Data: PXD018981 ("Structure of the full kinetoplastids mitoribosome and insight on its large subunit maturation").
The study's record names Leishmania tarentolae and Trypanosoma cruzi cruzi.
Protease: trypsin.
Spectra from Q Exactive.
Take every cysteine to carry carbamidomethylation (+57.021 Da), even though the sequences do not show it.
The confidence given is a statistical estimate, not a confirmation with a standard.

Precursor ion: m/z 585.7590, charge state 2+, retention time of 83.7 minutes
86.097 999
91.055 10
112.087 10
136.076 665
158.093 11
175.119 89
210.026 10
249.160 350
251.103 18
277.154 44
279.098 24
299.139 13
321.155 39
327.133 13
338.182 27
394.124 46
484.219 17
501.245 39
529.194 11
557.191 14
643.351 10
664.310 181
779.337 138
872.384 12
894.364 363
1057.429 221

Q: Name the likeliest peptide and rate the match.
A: IYDDYYYR
Estimated confidence: very high

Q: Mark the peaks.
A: 86.10 immonium L/I | 112.09 immonium R-17 | 136.08 immonium Y | 158.09 y1-17 | 175.12 y1 | 249.16 a2 | 251.10 YD-28 internal | 277.15 b2 | 279.10 YD internal | 299.14 YY-28 internal | 321.16 y2-17 | 327.13 YY internal | 338.18 y2 | 394.12 YDD internal | 484.22 y3-17 | 501.25 y3 | 557.19 YDDY internal | 664.31 y4 | 779.34 y5 | 894.36 y6 | 1057.43 y7

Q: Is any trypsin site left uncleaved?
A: It has none.